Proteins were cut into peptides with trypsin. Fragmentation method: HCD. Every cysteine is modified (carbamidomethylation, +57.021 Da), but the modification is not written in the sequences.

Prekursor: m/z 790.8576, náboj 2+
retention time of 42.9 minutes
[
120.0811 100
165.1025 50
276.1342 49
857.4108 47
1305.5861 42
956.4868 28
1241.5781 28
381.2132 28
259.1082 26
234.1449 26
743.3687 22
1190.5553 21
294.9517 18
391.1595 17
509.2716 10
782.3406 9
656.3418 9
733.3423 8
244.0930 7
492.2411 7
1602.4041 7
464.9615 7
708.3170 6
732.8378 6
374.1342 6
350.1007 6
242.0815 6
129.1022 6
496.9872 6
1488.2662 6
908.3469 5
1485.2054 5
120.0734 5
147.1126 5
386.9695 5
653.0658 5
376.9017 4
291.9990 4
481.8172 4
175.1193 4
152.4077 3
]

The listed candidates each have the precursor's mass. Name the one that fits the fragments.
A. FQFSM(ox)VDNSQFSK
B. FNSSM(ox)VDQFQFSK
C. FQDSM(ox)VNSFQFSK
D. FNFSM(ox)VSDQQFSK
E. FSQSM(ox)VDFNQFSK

(C)
Matches among the b and y ions: 6 for A, 5 for B, 12 for C, 4 for D and 4 for E.

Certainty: confident
Fragment annotation: 120.0811 = imm(F); 129.1022 = y1-H2O; 147.1126 = y1; 234.1449 = y2; 244.0930 = internal QD; 259.1082 = b2-NH3; 276.1342 = b2; 350.1007 = internal DSM(ox); 374.1342 = b3-NH3; 381.2132 = y3; 391.1595 = b3; 492.2411 = y4-NH3; 509.2716 = y4; 656.3418 = y5; 708.3170 = y12-H2O++; 743.3687 = y6; 782.3406 = precursor-NH3++; 857.4108 = y7; 908.3469 = b8-NH3; 956.4868 = y8; 1190.5553 = y10; 1241.5781 = y11-CH4SO; 1305.5861 = y11